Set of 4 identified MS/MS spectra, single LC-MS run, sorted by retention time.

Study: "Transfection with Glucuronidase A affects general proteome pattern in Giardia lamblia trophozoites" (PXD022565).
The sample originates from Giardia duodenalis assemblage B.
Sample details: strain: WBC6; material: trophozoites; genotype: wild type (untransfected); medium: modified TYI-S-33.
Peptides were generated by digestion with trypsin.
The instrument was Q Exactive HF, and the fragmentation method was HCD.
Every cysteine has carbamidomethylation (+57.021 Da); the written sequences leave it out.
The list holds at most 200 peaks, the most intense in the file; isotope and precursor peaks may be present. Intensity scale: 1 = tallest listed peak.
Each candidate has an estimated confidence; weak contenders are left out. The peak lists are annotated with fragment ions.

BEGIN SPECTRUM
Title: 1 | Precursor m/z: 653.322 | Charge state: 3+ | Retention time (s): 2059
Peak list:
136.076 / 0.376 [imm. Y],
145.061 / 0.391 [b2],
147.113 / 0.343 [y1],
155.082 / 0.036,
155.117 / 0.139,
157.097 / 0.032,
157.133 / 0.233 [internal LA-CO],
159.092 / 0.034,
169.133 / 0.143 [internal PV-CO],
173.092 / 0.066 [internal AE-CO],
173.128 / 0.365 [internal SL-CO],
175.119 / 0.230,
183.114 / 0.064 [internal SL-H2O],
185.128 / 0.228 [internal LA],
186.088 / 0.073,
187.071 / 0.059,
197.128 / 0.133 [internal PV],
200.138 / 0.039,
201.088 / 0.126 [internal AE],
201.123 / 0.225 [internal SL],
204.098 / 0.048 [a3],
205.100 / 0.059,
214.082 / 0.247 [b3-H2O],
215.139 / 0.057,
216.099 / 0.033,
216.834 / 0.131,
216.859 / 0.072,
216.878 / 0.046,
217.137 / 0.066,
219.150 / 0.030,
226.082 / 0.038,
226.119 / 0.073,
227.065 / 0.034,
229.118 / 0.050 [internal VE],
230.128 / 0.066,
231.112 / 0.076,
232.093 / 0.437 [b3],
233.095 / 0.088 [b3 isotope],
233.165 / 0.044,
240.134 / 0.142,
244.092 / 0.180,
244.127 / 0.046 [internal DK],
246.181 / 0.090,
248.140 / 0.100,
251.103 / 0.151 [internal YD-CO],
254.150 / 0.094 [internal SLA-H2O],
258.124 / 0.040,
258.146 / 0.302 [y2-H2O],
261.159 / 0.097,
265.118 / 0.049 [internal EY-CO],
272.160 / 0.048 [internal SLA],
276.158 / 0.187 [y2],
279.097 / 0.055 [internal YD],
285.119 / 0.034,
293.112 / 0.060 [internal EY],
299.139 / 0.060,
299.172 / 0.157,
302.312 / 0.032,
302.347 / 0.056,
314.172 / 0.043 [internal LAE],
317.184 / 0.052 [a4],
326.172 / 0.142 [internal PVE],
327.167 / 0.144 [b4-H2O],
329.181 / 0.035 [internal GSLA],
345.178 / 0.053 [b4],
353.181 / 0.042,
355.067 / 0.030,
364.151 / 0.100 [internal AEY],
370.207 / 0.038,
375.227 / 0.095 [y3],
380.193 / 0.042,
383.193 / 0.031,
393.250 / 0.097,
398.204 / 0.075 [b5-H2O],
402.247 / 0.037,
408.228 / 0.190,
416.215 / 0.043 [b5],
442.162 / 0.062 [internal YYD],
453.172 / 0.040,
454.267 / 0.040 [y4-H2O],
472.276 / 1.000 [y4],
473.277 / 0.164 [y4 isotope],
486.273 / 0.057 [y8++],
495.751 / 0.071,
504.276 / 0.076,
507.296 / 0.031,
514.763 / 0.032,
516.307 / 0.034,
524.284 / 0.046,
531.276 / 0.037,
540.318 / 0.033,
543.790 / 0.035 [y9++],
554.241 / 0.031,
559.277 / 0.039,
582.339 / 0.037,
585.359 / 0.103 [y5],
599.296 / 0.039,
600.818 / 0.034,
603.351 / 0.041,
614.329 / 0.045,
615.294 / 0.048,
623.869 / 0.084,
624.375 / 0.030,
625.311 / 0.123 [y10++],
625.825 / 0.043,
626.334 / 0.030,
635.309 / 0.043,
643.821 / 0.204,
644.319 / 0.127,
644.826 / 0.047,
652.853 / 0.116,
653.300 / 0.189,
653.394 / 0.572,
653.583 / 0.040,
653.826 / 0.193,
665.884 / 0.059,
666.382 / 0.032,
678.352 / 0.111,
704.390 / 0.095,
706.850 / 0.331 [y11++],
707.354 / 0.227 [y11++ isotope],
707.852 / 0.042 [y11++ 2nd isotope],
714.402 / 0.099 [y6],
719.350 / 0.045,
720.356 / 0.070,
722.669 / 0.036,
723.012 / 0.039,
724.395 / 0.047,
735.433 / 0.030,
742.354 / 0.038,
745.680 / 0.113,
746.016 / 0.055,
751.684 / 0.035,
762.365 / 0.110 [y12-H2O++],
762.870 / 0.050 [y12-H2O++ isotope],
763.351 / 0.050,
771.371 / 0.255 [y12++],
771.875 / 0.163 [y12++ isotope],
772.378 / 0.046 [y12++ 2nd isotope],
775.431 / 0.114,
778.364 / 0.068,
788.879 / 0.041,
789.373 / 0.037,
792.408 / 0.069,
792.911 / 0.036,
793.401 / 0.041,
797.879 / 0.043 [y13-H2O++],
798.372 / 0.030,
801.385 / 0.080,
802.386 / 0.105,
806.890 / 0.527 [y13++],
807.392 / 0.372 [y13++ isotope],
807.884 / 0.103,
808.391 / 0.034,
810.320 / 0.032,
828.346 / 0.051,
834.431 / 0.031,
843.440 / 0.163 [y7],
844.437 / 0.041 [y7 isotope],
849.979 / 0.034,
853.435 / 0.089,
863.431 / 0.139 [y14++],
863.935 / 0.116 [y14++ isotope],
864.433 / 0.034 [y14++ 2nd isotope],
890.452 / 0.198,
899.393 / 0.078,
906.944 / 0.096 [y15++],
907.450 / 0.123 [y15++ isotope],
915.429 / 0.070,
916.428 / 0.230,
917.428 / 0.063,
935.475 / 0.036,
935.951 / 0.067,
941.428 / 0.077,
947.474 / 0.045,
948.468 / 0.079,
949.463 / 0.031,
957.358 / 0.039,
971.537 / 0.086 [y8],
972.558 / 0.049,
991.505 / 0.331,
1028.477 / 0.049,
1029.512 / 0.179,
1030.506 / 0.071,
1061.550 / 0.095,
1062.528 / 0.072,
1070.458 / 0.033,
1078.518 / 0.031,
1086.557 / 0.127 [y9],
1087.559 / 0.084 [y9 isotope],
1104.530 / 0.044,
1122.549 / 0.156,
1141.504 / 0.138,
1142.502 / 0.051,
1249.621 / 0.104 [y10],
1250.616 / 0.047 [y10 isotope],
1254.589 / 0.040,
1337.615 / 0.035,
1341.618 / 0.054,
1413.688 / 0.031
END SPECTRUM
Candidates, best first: {"SGSLAEYYDKEEIPVEK at M+1": "confident"}
Chemical formula: C87H133N19O32
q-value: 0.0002
Precursor neutral mass: 1956.944 Da (M+1 peak)
Order not shown by the fragments: S1-G2

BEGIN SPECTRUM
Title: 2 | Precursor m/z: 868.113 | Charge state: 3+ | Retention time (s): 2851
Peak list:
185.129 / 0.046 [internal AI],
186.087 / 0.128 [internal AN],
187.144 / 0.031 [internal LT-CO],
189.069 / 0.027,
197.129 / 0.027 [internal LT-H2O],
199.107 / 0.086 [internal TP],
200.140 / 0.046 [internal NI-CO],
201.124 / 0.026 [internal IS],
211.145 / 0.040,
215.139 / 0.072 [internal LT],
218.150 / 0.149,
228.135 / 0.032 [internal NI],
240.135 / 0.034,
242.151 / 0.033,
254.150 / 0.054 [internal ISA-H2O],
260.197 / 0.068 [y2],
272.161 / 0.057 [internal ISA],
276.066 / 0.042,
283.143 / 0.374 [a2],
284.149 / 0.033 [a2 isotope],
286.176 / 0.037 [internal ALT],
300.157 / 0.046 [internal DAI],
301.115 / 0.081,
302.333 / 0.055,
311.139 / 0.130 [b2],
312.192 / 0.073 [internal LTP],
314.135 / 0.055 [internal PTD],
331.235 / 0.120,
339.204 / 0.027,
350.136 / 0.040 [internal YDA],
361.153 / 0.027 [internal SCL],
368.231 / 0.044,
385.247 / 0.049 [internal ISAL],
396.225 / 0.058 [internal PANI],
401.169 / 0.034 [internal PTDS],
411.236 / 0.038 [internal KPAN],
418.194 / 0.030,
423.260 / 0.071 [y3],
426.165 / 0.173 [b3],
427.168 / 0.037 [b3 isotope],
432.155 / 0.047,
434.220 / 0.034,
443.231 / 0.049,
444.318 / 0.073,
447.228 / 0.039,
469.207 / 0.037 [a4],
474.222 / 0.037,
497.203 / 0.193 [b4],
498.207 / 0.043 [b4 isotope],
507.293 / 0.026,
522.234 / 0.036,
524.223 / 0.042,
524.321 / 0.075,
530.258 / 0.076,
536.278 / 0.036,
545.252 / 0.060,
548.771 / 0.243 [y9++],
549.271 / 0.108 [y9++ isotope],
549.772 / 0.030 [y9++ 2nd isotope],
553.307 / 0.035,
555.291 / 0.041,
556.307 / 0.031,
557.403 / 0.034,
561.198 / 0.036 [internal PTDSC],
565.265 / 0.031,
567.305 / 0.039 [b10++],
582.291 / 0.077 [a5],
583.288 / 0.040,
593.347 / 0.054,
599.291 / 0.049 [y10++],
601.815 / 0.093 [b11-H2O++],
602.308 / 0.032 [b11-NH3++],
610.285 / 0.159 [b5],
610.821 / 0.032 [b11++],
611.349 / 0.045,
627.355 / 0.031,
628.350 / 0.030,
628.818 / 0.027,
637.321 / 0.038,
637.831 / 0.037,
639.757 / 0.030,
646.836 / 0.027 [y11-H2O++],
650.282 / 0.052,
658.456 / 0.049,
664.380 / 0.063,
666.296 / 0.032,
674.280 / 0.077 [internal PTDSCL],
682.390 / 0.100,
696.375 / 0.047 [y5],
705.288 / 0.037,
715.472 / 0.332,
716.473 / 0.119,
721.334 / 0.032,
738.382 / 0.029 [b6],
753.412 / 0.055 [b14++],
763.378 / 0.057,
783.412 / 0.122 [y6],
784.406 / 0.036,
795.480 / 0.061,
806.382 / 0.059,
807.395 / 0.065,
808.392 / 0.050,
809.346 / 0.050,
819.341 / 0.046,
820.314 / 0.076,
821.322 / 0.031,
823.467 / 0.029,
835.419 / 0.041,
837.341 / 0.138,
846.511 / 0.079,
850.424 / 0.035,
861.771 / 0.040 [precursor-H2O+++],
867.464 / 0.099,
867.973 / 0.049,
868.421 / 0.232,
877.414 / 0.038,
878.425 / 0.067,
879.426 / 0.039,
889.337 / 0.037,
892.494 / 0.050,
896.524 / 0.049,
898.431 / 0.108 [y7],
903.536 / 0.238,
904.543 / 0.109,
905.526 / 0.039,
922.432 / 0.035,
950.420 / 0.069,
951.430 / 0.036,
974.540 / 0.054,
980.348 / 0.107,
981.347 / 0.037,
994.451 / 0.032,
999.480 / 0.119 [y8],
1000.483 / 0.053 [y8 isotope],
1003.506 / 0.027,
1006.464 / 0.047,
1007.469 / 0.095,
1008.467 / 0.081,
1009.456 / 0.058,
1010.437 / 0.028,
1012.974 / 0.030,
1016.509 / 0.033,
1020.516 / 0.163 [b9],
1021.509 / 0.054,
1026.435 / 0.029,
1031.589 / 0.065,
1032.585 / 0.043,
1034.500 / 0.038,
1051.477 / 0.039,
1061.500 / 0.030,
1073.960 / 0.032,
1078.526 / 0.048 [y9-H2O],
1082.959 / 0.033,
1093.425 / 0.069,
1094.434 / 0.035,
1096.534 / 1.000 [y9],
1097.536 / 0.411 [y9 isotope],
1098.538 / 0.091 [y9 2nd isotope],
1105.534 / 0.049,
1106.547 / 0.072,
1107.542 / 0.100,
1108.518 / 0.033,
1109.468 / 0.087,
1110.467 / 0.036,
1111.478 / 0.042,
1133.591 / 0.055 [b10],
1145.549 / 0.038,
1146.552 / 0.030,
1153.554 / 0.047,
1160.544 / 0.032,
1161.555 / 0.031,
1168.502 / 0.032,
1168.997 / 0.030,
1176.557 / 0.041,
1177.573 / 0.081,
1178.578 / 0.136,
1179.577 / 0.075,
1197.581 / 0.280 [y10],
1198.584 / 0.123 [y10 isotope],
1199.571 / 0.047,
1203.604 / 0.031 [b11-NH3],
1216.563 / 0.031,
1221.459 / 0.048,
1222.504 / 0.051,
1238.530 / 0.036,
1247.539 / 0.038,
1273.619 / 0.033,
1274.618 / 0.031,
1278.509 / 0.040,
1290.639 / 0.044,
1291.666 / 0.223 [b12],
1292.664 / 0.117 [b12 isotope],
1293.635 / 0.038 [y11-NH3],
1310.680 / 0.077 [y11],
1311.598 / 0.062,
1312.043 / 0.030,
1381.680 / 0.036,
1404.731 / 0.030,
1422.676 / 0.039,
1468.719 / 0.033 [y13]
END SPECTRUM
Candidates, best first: {"FYDAIKPANISALTPTDSCLYIK at M+1": "confident"}
Chemical formula: C119H185N27O36S
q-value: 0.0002
Precursor neutral mass: 2601.317 Da (M+1 peak)
Order not shown by the fragments: F1-Y2, P7-N9, C19-L20, I22-K23

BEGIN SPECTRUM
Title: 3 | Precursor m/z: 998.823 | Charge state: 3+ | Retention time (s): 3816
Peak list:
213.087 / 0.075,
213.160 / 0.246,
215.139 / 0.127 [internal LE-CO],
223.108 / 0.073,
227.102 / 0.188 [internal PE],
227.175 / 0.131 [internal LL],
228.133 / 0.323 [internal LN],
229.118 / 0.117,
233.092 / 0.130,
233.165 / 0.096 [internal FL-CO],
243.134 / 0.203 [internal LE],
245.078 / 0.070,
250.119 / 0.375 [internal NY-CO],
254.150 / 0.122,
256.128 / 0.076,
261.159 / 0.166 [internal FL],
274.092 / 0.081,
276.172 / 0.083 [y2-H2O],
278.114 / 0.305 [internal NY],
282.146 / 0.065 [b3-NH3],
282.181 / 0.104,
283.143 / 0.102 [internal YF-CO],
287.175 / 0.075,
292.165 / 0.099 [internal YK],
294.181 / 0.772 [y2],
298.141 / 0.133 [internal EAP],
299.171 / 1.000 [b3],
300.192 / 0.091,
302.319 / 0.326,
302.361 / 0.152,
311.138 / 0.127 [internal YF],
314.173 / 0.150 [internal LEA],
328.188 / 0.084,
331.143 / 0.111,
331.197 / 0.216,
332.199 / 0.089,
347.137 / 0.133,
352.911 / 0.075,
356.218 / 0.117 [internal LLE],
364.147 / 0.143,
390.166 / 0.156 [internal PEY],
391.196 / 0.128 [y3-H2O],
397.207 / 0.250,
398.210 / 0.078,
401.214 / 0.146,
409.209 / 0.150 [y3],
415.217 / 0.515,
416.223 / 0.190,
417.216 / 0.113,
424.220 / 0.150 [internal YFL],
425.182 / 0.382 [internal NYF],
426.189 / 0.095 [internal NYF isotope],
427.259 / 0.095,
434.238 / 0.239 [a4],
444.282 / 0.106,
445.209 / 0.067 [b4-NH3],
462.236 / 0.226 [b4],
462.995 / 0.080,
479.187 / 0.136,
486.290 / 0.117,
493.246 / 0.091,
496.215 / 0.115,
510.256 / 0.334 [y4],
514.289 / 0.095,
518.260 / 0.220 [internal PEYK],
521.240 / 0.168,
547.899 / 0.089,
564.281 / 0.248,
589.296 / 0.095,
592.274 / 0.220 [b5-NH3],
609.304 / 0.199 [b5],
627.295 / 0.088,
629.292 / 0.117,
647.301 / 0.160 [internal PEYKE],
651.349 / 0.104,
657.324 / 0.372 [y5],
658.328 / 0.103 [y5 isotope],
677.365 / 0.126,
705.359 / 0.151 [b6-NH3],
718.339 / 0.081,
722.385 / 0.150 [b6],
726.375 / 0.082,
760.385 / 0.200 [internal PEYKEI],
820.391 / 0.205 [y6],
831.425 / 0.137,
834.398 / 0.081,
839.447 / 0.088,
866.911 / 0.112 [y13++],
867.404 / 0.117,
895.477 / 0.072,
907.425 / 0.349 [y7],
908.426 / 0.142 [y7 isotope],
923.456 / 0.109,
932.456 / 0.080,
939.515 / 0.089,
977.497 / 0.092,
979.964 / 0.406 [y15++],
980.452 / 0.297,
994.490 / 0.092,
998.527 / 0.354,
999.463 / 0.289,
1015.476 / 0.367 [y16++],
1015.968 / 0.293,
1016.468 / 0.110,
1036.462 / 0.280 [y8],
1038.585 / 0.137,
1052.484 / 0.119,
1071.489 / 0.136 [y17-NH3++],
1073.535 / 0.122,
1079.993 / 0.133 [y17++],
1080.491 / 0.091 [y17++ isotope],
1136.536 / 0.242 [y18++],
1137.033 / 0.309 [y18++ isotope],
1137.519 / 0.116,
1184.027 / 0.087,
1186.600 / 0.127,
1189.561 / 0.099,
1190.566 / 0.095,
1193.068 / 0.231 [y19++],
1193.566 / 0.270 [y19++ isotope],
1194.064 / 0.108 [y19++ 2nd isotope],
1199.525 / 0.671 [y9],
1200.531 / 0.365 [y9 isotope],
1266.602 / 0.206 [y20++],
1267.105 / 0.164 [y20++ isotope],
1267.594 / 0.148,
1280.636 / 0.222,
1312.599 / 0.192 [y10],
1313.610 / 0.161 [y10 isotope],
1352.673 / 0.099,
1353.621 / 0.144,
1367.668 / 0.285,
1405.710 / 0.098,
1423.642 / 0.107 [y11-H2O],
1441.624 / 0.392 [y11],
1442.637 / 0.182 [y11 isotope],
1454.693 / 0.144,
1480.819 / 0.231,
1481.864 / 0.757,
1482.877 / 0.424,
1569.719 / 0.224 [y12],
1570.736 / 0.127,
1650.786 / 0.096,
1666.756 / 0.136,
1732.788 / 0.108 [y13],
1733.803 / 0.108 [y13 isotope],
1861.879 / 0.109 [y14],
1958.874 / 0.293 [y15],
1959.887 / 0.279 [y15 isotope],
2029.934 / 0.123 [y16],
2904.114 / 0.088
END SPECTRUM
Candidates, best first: {"ALNYFLLEAPEYKEIYESYFTDFK at M+1": "confident"}
Chemical formula: C145H201N27O42
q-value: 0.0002
Precursor neutral mass: 2993.447 Da (M+1 peak)
Order not shown by the fragments: A1-N3, F23-K24

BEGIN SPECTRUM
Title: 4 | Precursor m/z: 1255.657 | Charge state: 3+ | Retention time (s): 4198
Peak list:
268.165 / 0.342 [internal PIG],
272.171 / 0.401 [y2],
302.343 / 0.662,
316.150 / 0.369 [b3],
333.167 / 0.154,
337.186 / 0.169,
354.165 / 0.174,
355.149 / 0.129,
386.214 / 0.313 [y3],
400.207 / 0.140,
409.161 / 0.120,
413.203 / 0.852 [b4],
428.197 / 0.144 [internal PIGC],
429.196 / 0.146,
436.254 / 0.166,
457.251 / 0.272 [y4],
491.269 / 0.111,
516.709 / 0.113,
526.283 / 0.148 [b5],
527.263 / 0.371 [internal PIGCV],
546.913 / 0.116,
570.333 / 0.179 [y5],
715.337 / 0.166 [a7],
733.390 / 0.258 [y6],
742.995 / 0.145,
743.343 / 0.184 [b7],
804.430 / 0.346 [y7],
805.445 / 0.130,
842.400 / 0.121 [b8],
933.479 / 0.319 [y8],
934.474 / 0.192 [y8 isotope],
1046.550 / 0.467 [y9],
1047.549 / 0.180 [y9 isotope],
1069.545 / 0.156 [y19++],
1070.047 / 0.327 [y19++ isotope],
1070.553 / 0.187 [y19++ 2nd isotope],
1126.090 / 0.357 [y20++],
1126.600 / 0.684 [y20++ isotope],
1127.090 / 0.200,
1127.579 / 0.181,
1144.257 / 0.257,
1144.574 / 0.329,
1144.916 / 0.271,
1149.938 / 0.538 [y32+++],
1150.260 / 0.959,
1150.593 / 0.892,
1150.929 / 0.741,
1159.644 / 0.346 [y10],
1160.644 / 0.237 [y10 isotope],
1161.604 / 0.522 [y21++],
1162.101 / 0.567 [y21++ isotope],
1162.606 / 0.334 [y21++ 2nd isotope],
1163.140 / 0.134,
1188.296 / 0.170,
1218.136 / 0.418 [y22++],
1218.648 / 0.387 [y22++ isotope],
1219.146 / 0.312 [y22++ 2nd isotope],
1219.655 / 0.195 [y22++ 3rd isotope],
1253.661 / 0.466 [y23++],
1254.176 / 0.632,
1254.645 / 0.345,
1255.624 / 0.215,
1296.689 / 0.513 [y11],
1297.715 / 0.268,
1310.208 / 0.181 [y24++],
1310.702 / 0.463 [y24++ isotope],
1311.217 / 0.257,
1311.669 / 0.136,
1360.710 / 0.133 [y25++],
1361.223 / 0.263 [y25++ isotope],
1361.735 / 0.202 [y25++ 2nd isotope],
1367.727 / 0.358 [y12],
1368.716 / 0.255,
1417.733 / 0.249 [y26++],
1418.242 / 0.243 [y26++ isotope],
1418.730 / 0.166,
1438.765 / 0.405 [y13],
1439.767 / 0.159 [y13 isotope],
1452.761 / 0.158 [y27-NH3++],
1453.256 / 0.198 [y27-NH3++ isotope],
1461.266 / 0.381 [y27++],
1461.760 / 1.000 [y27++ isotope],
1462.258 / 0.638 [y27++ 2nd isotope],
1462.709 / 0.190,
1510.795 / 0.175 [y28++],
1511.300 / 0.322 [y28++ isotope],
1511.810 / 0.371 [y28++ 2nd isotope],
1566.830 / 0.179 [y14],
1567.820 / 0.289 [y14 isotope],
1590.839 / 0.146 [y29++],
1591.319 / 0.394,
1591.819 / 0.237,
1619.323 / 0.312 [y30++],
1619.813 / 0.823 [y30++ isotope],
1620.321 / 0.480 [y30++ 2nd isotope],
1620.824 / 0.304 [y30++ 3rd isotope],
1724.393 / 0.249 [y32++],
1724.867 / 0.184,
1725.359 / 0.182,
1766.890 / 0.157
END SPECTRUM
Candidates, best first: {"SDLPIGCVSNTLALALNEQSLQAAHLLEAYLANPR at M+2": "confident"}
Chemical formula: C164H268N46O53S
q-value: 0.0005
Precursor neutral mass: 3763.949 Da (M+2 peak)
Order not shown by the fragments: S1-L3, N17-L21, P34-R35